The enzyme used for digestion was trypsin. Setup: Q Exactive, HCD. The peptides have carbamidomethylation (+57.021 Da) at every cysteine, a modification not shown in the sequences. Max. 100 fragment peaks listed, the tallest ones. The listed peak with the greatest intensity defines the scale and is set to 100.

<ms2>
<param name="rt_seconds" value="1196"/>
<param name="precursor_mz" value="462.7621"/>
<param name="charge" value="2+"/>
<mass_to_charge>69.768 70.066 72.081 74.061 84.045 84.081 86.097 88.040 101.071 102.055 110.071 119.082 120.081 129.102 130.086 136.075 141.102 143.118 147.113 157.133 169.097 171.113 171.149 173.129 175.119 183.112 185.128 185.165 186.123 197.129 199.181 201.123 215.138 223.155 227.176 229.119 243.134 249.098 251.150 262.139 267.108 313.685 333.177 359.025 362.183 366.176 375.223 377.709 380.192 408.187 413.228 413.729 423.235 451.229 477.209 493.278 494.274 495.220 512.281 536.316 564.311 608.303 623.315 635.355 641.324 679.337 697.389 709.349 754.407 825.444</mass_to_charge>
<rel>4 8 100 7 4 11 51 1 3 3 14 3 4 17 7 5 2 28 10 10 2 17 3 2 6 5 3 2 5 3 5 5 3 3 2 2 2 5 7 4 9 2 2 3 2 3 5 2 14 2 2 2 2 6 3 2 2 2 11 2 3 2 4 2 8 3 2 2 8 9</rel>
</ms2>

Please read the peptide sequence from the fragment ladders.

A neutral mass of 923.510 Da follows from the precursor at m/z 462.7621 with charge 2+.

y ladder (C-terminus first), start = water + proton (19.018):
y1 147.113: +128.095 = K
y2 262.139: +115.026 = D
y3 375.223: +113.084 = L/I
y4 512.281: +137.058 = H
y5 641.324: +129.043 = E
y6 754.407: +113.083 = L/I
y7 825.444: +71.037 = A
MH+ - last y ion: 99.07 = V

So the match is VAIEHLDK, and its mass works out to 923.508 Da. Caveat: nothing in these steps tells L from I.

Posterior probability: 0.99
Explained peaks: 72.081 [imm V], 84.045 [imm E-H2O], 84.081 [imm K-NH3], 86.097 [imm L/I], 88.040 [imm D], 102.055 [imm E], 110.071 [imm H], 129.102 [y_1-H2O], 130.086 [y_1-NH3], 143.118 [a_2], 147.113 [y_1], 157.133 [internal AI-CO], 171.113 [b_2], 185.128 [internal AI], 201.123 [internal LD-CO], 215.138 [internal IE-CO], 223.155 [internal HL-CO], 229.119 [internal LD], 243.134 [internal IE], 249.098 [internal EH-H2O], 251.150 [internal HL], 262.139 [y_2], 267.108 [internal EH], 362.183 [internal IEH-H2O], 366.176 [internal HLD], 375.223 [y_3], 377.709 [y_6^2+], 380.192 [internal IEH], 413.228 [y_7^2+], 413.729 [y_7^2+ isotope], 451.229 [internal AIEH], 493.278 [internal IEHL], 494.274 [y_4-H2O], 495.220 [internal EHLD], 512.281 [y_4], 623.315 [y_5-H2O], 641.324 [y_5], 754.407 [y_6], 825.444 [y_7]